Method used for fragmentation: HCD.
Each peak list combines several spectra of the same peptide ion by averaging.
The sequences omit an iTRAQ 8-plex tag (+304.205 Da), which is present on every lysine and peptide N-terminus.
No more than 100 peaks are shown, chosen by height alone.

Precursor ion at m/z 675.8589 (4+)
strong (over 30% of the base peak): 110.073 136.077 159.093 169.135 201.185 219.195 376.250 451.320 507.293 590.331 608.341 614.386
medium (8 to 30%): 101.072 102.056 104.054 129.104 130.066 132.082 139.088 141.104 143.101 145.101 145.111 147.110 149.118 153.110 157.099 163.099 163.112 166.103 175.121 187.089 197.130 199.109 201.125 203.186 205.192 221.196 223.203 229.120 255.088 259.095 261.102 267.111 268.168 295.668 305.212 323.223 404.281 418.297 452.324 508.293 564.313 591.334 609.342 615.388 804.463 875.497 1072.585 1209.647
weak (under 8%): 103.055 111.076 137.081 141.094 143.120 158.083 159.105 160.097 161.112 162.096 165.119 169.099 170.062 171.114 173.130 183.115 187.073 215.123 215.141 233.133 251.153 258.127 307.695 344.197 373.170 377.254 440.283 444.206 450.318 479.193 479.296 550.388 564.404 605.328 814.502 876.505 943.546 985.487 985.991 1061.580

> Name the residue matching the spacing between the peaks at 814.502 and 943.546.
The gap comes to 129.044. The residue that fits is glutamate (E), residue mass 129.043.

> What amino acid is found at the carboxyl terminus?
Residue: lysine (K).

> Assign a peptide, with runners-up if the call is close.
AMTPVAWWMLHEETVYK, secure, 99%

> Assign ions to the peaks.
Imm-E at 102.056 | Imm-M at 104.054 | Imm-H at 110.073 | Imm-H M+1 at 111.076 | Imm-Y at 136.077 | Imm-Y M+1 at 137.081 | int(VA-CO) at 143.120 | Imm-W at 159.093 | Imm-W M+1 at 160.097 | int(PV-CO) at 169.135 | int(VA) at 171.114 | int(TV-CO) at 173.130 | int(TV-H2O) at 183.115 | int(PV) at 197.130 | int(TP) at 199.109 | int(TV) at 201.125 | int(LH) at 251.153 | int(AW) at 258.127 | int(EE) at 259.095 | int(HE) at 267.111 | int(PVA) at 268.168 | intact tag at 305.212 | y2++ at 307.695 | int(WW) at 373.170 | b1 at 376.250 | b1 M+1 at 377.254 | int(AWW) at 444.206 | y1 at 451.320 | y1 M+1 at 452.324 | a2 at 479.296 | b2 at 507.293 | b2 M+1 at 508.293 | b3-H2O at 590.331 | b3-H2O M+1 at 591.334 | y7++ at 605.328 | b3 at 608.341 | b3 M+1 at 609.342 | y2 at 614.386 | y2 M+1 at 615.388 | b5 at 804.463 | y4 at 814.502 | b6 at 875.497 | b6 M+1 at 876.505 | y5 at 943.546 | b14-H2O++ at 985.487 | b14-H2O++ M+1 at 985.991 | b7 at 1061.580 | y6 at 1072.585 | y7 at 1209.647

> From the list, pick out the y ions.
y1, y2, y4, y5, y6 and y7.